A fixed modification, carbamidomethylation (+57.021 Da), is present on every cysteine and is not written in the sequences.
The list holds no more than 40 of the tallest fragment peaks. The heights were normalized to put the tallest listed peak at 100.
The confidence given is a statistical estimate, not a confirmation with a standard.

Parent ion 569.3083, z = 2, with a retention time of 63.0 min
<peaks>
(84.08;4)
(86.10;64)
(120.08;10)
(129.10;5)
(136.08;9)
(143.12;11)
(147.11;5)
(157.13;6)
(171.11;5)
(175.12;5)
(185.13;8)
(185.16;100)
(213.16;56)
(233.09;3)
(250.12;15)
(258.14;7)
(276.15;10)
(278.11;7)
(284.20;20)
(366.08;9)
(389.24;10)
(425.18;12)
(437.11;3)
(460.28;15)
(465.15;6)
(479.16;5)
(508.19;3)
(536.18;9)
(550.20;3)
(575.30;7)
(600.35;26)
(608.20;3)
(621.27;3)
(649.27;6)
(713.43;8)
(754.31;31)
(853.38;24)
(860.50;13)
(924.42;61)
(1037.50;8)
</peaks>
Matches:
- NYFIPTNLR, probability 98%
Mods: none | Chemical formula: C53H80N14O14 | Precursor mass error: +3.7 ppm | Cleavages seen: 4 of 8 | Protein: Uncharacterized protein (PBR_0479, D8DZY2) | Protein's organism: Segatella baroniae
Peaks accounted for: 86.10 [imm L/I] | 600.35 [y5] | 250.12 [a2] | 860.50 [y7] | 425.18 [b3] | 120.08 [imm F] | 136.08 [imm Y] | 713.43 [y6] | 278.11 [b2] | 175.12 [y1]

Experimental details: Source organism: Segatella baroniae B14. The protein sample was treated with trypsin for digestion. Spectra from Q Exactive HF, fragmentation method HCD.